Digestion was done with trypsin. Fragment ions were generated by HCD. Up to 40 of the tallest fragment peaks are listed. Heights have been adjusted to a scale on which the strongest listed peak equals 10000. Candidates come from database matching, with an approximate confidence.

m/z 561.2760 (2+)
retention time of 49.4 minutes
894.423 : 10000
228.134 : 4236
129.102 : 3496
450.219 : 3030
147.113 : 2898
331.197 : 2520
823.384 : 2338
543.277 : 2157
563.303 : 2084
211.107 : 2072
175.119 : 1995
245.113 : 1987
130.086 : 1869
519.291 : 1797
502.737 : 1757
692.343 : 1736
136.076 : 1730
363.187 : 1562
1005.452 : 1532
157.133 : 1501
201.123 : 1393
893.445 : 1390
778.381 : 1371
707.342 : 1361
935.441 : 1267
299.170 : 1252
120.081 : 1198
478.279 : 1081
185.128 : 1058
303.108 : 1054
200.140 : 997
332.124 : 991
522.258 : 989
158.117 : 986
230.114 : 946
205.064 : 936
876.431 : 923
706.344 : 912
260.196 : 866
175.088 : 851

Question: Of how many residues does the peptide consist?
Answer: 10 residues.

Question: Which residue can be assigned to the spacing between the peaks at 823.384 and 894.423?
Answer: Subtraction gives 71.039, which matches the residue mass of alanine (A) (71.037).

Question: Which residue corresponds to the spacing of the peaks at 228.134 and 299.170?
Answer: A residue mass of 71.037, that of alanine (A), matches the observed gap of 71.036.

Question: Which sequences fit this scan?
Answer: VQAMQ(deam)ISSEK
ID confidence: 0.99

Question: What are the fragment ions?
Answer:
mz,ion
129.102,y1-H2O
130.086,y1-NH3
147.113,y1
200.140,a2
201.123,IS internal
211.107,b2-NH3
228.134,b2
299.170,b3
332.124,AMQ(deam) internal
363.187,y3
450.219,y4
502.737,y9-H2O++
563.303,y5
692.343,y6
823.384,y7
894.423,y8
1005.452,y9-NH3

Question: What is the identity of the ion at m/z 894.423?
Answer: m/z 894.423 represents y8, namely the last 8 residues (AMQISSEK), charge 1+.

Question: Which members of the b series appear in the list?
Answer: b2 and b3.

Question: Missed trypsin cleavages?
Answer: Count: 0.

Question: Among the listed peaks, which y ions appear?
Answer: y1, y3, y4, y5, y6, y7 and y8.